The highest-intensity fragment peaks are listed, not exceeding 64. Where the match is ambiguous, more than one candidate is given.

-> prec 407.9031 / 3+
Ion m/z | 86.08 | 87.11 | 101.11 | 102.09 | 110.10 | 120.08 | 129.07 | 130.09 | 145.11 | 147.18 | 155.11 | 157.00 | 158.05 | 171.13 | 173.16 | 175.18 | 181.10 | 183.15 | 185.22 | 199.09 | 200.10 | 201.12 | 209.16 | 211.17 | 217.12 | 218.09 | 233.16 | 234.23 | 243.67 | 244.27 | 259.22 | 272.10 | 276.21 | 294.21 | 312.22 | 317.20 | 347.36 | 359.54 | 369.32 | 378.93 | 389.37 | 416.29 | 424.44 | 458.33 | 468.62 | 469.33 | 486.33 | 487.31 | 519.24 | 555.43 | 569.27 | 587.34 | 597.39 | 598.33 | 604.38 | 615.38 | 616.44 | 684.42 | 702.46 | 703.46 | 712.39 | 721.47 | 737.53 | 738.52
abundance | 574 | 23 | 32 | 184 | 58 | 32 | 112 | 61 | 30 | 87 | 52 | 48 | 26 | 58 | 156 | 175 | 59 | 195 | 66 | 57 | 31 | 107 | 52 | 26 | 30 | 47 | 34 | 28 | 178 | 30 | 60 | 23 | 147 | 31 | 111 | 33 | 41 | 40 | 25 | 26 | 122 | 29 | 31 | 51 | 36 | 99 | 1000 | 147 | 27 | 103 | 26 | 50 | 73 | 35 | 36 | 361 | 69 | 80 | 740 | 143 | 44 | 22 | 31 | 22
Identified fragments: 86.08 is immonium L/I, 110.10 is immonium H, 129.07 is y(1)-H2O, 147.18 is y(1), 185.22 is b(2), 201.12 is y(2)-NH3, 218.09 is y(2), 317.20 is y(3), 369.32 is y(7)^2, 416.29 is y(4), 737.53 is y(7)
Peptide call: SPTAQAHLVVAK
Probability correct: 99%
Alternative assignments: none
PTMs: none
Theoretical neutral mass: 1220.6877 Da
Precursor error: -0.2 ppm
Explained intensity: 18%
Bond coverage: 6 of 11
Species: Toxoplasma gondii

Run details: The sample was obtained from Toxoplasma gondii. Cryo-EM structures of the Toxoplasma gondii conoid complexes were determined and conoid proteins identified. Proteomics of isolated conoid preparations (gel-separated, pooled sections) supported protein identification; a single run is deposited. The proteins underwent trypsin digestion. Analysis was carried out on Orbitrap Eclipse. Low-resolution MS/MS; allow 0.5 m/z on fragment masses.